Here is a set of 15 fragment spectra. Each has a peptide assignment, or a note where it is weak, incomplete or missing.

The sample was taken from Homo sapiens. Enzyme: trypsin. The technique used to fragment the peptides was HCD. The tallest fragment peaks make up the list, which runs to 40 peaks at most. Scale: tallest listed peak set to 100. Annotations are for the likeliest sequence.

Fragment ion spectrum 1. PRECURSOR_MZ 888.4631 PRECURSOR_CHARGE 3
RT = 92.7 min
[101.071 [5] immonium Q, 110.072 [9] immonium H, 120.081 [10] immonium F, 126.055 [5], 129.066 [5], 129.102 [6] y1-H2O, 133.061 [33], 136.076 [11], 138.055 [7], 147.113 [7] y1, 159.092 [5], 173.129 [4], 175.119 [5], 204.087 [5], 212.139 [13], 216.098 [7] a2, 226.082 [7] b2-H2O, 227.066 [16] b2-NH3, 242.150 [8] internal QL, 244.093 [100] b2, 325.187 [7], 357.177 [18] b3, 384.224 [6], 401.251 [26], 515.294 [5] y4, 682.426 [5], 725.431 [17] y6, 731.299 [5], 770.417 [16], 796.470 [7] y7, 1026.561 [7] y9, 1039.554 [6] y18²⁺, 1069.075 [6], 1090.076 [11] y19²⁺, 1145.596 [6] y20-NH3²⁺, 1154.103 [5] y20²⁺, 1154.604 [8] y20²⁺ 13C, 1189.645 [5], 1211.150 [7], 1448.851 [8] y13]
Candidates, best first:
1. DQLQTFSEEHPVLLTEAPLN[Deamidated]PRK (toss-up, 55%)
2. DQLQTFSEEHPVLLTEAPLNPR[Deamidated]K (long shot, 30%)

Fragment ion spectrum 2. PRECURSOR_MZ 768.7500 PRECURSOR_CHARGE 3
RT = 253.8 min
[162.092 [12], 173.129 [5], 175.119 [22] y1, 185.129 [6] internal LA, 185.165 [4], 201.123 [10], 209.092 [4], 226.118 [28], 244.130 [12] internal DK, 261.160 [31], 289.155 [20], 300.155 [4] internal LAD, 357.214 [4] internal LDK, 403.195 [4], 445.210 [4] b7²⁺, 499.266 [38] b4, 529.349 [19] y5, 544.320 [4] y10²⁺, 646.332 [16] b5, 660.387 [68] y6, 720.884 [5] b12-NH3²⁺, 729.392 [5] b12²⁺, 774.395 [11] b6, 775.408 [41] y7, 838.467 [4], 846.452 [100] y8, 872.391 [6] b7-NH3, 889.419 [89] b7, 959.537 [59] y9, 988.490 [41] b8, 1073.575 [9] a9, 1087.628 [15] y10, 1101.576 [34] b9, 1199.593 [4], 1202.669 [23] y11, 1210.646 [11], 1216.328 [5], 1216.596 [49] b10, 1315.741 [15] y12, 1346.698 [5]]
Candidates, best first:
1. RNLDFQDVLDKLADMGIAIR at M+1 (very likely, 90%)
Mods: none

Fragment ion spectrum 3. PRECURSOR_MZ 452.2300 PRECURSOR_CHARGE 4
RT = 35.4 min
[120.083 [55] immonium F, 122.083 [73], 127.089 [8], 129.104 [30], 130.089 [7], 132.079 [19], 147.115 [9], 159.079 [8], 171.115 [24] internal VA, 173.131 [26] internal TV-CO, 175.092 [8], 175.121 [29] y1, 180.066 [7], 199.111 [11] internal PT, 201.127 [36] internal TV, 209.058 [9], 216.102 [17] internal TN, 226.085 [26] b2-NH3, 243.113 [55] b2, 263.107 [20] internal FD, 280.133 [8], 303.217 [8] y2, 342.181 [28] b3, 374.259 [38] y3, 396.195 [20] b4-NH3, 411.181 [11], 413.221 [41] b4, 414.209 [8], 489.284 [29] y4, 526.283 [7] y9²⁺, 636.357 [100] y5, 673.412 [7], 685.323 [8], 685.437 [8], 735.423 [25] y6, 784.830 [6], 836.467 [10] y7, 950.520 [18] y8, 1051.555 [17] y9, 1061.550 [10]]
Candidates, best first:
1. NQVAMNPTNTVFDAKR (very likely, 90%)
Mods: none
Precursor error: +1.0 ppm

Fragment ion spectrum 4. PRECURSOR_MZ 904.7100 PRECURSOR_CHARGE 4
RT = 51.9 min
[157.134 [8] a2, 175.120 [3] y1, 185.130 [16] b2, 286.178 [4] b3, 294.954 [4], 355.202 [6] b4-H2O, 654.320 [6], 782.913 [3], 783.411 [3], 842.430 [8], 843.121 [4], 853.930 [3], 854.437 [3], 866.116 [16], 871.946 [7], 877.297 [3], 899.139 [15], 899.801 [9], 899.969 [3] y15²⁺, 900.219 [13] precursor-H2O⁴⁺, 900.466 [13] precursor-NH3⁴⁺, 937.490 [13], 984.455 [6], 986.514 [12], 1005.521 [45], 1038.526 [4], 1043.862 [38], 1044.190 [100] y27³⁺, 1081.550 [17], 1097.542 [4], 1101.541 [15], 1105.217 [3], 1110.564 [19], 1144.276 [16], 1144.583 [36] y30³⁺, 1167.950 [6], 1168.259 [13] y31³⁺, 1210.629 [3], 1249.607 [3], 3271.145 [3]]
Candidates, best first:
1. IATSLDGFDVASVQ[Deamidated]QQRQEQSYFVRLGSLSER (long shot, 15%)
2. IATSLDGFDVASVQQQ[Deamidated]RQEQSYFVRLGSLSER (long shot, 15%)
3. IATSLDGFDVASVQQ[Deamidated]QRQEQSYFVRLGSLSER (long shot, 15%)
4. IATSLDGFDVASVQQQRQEQSYFVRLGSLSER at M+1 (long shot, 10%)

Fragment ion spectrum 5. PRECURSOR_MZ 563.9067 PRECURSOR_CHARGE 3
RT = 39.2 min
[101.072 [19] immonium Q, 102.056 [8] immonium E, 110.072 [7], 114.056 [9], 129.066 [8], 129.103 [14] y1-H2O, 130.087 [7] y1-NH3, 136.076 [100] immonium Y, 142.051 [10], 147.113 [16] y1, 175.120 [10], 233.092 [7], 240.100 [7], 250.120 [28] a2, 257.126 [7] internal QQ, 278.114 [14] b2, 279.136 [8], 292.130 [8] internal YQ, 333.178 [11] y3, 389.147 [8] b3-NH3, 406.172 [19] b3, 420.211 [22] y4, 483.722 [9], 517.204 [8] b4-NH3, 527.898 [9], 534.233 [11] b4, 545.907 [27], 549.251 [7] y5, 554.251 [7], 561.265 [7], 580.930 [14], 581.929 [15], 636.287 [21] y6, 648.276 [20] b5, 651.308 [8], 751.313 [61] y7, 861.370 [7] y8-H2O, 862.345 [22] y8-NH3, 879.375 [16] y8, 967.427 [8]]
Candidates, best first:
1. NYQQNYQN[Deamidated]SESGEK (near certain, 99%)
Mods: deamidation on N8
Precursor error: +4.0 ppm

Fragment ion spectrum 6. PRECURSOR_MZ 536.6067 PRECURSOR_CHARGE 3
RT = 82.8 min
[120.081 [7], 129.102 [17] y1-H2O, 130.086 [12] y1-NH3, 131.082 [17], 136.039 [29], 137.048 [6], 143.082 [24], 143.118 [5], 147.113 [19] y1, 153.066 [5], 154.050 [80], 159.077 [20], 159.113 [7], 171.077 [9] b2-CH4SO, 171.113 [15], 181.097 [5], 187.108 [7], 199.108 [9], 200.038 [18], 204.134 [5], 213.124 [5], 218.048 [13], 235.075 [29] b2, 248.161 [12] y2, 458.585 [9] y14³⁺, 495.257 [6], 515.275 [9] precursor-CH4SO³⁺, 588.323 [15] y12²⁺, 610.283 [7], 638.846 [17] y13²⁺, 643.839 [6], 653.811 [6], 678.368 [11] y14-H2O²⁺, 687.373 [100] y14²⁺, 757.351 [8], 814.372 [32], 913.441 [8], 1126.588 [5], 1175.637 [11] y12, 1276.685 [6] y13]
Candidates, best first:
1. SM[Oxidation]PTSGALDRVASATK (very likely, 90%)
Mods: oxidation on M2
Precursor error: -0.1 ppm

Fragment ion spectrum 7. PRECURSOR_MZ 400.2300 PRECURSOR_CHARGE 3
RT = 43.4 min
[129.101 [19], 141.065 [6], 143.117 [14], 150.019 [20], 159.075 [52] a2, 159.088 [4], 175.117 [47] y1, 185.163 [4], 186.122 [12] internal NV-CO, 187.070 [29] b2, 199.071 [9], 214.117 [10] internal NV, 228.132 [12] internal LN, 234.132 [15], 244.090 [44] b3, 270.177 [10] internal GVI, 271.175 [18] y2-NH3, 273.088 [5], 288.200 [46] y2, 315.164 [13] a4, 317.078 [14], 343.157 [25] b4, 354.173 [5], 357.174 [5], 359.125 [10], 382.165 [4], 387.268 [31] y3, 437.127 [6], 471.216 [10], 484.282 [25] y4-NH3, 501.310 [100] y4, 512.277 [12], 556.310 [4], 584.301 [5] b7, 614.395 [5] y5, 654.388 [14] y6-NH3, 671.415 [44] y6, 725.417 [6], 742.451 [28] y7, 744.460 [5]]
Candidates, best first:
1. DAGVIAGLNVLR at M+1 (very likely, 90%)
Mods: none

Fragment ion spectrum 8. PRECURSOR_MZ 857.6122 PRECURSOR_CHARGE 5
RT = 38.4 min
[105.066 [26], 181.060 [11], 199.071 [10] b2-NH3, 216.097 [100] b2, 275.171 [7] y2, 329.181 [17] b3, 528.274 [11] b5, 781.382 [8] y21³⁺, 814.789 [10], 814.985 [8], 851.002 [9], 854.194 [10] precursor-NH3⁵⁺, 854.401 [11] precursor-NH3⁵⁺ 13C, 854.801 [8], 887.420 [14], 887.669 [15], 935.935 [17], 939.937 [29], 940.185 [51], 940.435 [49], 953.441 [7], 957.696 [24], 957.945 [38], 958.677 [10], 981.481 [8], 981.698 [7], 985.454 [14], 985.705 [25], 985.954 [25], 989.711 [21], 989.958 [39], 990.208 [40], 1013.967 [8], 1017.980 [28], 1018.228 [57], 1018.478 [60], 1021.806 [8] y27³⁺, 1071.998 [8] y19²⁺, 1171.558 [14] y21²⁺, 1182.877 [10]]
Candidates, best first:
1. SQIQAPNPKQEPWHGEN[Deamidated]AKGESGQSTNREQDLLSHEQK (long shot, 25%)
2. SQIQAPN[Deamidated]PKQEPWHGENAKGESGQSTNREQDLLSHEQK (long shot, 15%)
3. SQIQAPNPKQ[Deamidated]EPWHGENAKGESGQSTNREQDLLSHEQK (long shot, 10%)

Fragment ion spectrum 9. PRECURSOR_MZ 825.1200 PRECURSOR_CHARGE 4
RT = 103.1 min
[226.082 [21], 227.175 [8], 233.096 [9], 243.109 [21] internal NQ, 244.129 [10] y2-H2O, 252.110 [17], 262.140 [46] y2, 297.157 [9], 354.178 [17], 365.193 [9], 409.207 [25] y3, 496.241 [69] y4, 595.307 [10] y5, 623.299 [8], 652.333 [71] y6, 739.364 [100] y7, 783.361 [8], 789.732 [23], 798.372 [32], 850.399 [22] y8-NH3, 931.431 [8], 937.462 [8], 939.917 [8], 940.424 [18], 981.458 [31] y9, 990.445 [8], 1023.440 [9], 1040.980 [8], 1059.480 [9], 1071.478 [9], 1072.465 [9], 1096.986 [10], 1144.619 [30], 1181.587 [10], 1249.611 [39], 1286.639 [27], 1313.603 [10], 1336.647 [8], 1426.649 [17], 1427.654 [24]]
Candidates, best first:
1. [Carbamyl]-MTVAHM[Oxidation]WFDNQIHEADTTENQSGVSFDK (likely, 80%)
2. [Carbamyl]-M[Oxidation]TVAHMWFDNQIHEADTTENQSGVSFDK (long shot, 10%)

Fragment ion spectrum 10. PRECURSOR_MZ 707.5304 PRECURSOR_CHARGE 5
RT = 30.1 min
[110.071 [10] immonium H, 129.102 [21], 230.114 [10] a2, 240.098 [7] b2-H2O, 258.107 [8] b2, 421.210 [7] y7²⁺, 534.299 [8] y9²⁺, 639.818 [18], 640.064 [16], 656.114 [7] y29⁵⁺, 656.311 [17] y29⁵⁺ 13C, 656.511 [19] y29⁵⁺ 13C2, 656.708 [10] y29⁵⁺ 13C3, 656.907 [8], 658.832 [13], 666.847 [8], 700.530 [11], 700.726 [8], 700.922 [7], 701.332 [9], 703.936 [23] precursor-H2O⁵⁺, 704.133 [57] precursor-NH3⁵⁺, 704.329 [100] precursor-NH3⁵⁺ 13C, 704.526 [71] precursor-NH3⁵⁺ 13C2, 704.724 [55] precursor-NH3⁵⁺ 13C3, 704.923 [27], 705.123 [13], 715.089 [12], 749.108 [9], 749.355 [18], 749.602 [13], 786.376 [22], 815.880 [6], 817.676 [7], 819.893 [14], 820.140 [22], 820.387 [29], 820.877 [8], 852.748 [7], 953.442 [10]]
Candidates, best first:
1. QEPWHGEN[Deamidated]AKGESGQSTNREQDLLSHEQKGR (long shot, 15%)
2. QEPWHGENAKGESGQSTN[Deamidated]REQDLLSHEQKGR (long shot, 15%)
3. QEPWHGENAKGESGQSTNREQ[Deamidated]DLLSHEQKGR (long shot, 10%)
4. QEPWHGENAKGESGQ[Deamidated]STNREQDLLSHEQKGR (long shot, 10%)

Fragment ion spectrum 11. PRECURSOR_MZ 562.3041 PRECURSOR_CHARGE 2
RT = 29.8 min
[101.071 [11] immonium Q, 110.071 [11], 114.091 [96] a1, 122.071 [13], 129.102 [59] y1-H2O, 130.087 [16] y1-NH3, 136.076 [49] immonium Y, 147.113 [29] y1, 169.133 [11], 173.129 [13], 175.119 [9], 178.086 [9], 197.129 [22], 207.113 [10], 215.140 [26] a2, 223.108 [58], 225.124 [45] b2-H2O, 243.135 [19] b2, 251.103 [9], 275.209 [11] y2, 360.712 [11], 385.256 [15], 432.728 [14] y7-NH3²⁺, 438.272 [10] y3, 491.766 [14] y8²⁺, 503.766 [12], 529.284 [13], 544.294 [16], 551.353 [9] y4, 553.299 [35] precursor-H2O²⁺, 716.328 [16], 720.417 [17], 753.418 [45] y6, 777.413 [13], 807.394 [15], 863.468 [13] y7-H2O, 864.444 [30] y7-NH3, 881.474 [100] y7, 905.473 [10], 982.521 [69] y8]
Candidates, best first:
1. [Acetyl]-VTQSDLYKK (near certain, 99%)
Mods: acetylation on the N-terminus
Precursor error: +1.4 ppm

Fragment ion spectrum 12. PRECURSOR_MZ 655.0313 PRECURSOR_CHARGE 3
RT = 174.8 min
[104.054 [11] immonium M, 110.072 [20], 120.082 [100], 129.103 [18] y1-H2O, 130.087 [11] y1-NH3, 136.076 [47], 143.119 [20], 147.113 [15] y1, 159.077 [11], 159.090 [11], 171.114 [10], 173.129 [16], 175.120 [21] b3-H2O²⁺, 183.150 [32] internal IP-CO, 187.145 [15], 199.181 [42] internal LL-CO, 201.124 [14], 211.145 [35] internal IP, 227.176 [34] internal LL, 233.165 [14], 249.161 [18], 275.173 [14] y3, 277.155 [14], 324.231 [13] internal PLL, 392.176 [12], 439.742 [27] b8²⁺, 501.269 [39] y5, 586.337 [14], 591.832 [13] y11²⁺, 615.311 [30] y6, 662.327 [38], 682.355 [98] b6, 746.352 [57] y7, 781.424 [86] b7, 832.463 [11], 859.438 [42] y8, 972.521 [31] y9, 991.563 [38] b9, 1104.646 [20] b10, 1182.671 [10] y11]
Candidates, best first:
1. RIPAEDVPLLLMNPEAGK (near certain, 99%)
Mods: none
Precursor error: +5.7 ppm

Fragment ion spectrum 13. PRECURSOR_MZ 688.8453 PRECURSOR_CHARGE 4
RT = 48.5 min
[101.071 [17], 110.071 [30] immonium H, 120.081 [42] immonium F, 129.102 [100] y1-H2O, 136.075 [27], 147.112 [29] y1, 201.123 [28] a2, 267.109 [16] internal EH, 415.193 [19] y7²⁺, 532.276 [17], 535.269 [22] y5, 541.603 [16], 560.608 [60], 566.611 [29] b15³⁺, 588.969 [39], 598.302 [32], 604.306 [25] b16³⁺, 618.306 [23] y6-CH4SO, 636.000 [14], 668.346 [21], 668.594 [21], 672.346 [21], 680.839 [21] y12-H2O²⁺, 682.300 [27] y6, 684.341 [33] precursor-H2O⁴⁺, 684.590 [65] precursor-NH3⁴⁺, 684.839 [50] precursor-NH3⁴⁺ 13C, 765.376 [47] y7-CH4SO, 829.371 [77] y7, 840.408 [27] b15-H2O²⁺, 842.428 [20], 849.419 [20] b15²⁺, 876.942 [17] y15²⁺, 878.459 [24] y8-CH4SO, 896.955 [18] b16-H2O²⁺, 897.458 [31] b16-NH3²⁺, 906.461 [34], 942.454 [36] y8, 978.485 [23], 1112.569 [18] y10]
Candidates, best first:
1. EVKKEEGEAFAREHGLIFM[Oxidation]ETSAK (very likely, 90%)
Mods: oxidation on M19
Precursor error: -0.6 ppm

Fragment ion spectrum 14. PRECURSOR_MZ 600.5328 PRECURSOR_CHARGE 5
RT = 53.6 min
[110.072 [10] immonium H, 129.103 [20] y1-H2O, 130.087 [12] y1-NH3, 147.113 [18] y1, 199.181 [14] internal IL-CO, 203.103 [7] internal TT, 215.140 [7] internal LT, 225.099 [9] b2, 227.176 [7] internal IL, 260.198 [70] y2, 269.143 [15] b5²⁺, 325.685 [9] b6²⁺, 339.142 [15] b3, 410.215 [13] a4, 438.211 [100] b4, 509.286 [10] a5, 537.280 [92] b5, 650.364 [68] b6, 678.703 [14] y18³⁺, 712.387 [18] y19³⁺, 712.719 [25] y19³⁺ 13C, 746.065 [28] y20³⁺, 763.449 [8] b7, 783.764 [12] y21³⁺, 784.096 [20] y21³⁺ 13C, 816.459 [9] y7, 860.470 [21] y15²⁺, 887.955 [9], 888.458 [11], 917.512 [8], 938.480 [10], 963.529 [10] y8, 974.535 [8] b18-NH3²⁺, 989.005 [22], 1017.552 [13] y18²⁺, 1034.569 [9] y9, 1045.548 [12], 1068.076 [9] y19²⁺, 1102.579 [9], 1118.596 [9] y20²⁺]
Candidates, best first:
1. HSNVVILTTSNITEKIDVAFVDRADIK (near certain, 99%)
Mods: none
Precursor error: +4.7 ppm

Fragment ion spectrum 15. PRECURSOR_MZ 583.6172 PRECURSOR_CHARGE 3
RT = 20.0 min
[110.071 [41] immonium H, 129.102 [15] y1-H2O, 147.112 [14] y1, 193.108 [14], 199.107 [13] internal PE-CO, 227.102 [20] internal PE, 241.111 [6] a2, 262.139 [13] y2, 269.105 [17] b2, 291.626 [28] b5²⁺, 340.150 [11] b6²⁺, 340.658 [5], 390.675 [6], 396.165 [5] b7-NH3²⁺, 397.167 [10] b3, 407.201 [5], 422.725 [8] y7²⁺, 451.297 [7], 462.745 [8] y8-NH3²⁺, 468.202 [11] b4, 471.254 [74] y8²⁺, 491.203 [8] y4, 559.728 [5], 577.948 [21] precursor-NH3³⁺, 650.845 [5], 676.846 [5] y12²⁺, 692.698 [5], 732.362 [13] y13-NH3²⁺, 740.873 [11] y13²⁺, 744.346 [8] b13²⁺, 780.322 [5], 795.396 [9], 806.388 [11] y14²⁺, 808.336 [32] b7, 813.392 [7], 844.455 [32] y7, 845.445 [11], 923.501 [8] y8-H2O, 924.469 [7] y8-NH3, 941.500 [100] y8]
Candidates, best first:
1. HMQANPEPPKKNN[Deamidated]DK (likely, 70%)
2. HMQANPEPPKKN[Deamidated]NDK (long shot, 25%)